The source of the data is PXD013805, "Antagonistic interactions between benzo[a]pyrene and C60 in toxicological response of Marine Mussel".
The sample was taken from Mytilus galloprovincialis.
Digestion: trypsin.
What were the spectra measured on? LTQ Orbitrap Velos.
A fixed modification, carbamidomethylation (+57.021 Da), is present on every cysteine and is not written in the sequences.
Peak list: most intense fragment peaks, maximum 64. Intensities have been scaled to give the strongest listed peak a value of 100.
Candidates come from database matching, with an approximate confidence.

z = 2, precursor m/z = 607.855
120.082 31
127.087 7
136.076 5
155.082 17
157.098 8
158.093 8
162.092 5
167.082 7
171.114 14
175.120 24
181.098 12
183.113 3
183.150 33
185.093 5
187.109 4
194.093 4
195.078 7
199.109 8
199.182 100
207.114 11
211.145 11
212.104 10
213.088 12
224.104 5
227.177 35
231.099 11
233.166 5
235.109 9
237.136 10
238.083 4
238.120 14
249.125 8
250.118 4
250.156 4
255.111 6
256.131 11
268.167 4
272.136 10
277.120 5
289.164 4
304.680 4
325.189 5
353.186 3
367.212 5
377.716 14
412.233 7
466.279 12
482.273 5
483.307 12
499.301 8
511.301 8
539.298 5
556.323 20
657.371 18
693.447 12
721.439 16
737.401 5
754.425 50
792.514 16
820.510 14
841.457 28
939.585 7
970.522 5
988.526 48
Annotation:
y1 +R	175.120
y2 +N	289.164
y4 +PL	499.301
y5 +G	556.323
y6 +T	657.371
y7 +P	754.425
y7(2+)	377.716
y8 +S	841.457
y9 +F	988.526
b2 +LI	227.177
y1-17	158.093
y2-17	272.136
y4-17	482.273
y5-17	539.298
y7-17	737.401
y9-18	970.522
a2	199.182
GP-28 internal	127.087
GP internal	155.082
SP-28 internal	157.098
SP-18 internal	167.082
PT-28 internal	171.114
PT-18 internal	181.098
PL-28 internal	183.150
SP internal	185.093
PT internal	199.109
FS-28 internal	207.114
PL internal	211.145
FS internal	235.109
PTG-18 internal	238.120
PTG internal	256.131
GPL internal	268.167
PLN internal	325.189
PTGP internal	353.186
F immonium	120.082
Hits: {"LIFSPTGPLNR": "firm"}
Cleavages seen: 8 of 10 | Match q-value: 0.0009 | Neutral mass: 1213.695 Da | Order not shown by the fragments: P8-L9